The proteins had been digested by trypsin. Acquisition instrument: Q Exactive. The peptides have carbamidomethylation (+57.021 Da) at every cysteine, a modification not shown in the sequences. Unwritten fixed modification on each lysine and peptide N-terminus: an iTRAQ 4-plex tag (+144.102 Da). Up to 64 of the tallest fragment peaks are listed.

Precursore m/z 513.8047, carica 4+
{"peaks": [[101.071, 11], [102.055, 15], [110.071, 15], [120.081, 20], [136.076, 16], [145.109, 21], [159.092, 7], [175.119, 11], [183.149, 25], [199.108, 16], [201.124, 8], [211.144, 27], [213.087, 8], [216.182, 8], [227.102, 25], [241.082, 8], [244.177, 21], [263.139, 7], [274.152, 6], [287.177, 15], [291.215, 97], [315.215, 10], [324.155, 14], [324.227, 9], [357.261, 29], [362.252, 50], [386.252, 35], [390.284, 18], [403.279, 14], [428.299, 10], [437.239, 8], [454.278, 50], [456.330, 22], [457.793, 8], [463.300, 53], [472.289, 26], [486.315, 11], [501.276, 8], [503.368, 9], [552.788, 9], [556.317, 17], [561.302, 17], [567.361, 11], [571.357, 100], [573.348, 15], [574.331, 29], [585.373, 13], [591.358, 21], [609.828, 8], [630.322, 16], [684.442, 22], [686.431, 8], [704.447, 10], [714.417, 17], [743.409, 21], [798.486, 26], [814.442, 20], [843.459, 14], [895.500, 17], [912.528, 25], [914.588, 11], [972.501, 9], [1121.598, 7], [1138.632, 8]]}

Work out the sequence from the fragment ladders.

The precursor is at m/z 513.8047, its charge is 4+, and its neutral mass is 2051.190 Da.

Reading from the C-terminal end, the y series starts at water plus a proton (19.018):
y1 291.215: +272.197 = K(+144.10)
y2 362.252: +71.037 = A
y3 463.300: +101.048 = T
y4 591.358: +128.058 = Q
y5 704.447: +113.089 = L/I
y7 914.588: +210.141 = possibly L/I + P (order not shown)
Remaining mass between the last y ion and MH+: 1137.61 = an unassigned stretch

b series, read from the N-terminus, starting from a proton (1.007):
b1 244.177: +243.170 = V with the terminal +144.10
b2 357.261: +113.084 = L/I
b3 456.330: +99.069 = V
b4 571.357: +115.027 = D
b5 684.442: +113.085 = L/I
b6 798.486: +114.044 = N
b7 912.528: +114.042 = N
b9 1138.632: +226.104 = possibly E + P (order not shown)

From these steps alone: VLVDLNN<gap 226.104><gap 210.141>LQTAK. Read L as L or I.

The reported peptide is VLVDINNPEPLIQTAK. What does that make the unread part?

PE weighs 226.095, for the gap of 226.104.
PL weighs 210.137, for the gap of 210.141.
Whole peptide: calculated 2051.187 Da, measured 2051.190.

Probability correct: 0.99
Labelled peaks: 101.071 imm Q; 102.055 imm E; 145.109 cleaved tag; 183.149 internal PL-CO; 199.108 internal PE-CO; 211.144 internal PL; 216.182 a1; 227.102 internal PE; 244.177 b1; 287.177 y4-H2O++; 291.215 y1; 324.155 internal PEP; 324.227 internal PLI; 357.261 b2; 362.252 y2; 437.239 internal PEPL; 456.330 b3; 457.793 y7++; 463.300 y3; 571.357 b4; 573.348 y4-H2O; 574.331 y4-NH3; 591.358 y4; 684.442 b5; 686.431 y5-H2O; 704.447 y5; 798.486 b6; 895.500 b7-NH3; 912.528 b7; 914.588 y7; 1121.598 b9-NH3; 1138.632 b9